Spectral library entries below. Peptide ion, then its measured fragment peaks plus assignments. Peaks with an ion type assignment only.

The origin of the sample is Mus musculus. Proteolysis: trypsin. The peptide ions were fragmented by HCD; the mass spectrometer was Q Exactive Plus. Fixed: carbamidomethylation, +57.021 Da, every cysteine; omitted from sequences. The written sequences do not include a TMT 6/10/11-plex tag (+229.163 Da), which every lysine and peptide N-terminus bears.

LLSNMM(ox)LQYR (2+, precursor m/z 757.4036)
136.075[7] = immonium Y
158.092[8] = y1-NH3
175.118[28] = y1
230.169[40] = intact tag
315.258[14] = a1
321.154[6] = y2-NH3
343.253[20] = b1
456.336[8] = b2
543.368[4] = b3
579.323[3] = y4
629.414[3] = a4
657.410[11] = b4
725.404[100] = p-CH4SO(2+)
788.450[9] = b5
871.486[6] = b6-CH4SO
984.571[4] = b7-CH4SO
994.473[8] = y8-CH4SO
1107.556[10] = y9-CH4SO
1112.627[3] = b8-CH4SO
ID confidence: fairly confident

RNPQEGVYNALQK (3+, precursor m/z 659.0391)
136.075[36] = immonium Y
230.169[100] = intact tag
278.112[9] = internal YN
376.274[78] = y1
427.736[15] = b5(2+)
456.246[28] = b6(2+)
483.286[9] = y6(2+)
487.304[13] = y2-NH3
504.332[44] = y2
505.781[21] = b7(2+)
587.312[13] = b8(2+)
617.415[28] = y3
644.332[39] = b9(2+)
679.851[18] = b10(2+)
688.451[13] = y4
965.552[9] = y6
ID confidence: confident

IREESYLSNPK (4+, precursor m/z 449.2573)
136.075[46] = immonium Y
230.169[60] = intact tag
237.167[70] = y2(2+)
376.274[100] = y1
379.222[17] = b4(2+)
413.733[8] = b5-H2O(2+)
422.738[37] = b5(2+)
473.327[88] = y2
495.264[5] = b6-H2O(2+)
504.270[51] = b6(2+)
560.812[17] = b7(2+)
595.322[31] = b8-H2O(2+)
604.329[10] = b8(2+)
827.445[5] = b5-NH3
844.469[7] = b5
979.536[9] = a6
1007.530[9] = b6
ID confidence: confident

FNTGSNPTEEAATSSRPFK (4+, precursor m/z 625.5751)
171.112[39] = internal PT-CO
181.096[38] = internal PT-H2O
199.107[22] = internal PT
230.169[99] = intact tag
231.097[15] = internal TE
376.274[33] = y1
377.237[39] = b1
475.784[23] = y6(2+)
491.280[44] = b2
526.307[47] = y7(2+)
561.825[65] = y8(2+)
592.328[24] = b3
597.343[93] = y9(2+)
620.395[65] = y3
649.348[54] = b4
652.861[22] = y10-H2O(2+)
661.864[70] = y10(2+)
708.382[31] = a5
717.379[30] = y11-H2O(2+)
718.371[42] = b5-H2O
726.385[81] = y11(2+)
736.380[53] = b5
776.908[51] = y12(2+)
822.426[20] = a6
825.435[30] = y13(2+)
825.937[37] = y13(2+) 13C
833.397[17] = b6-NH3
850.421[100] = b6
ID confidence: confident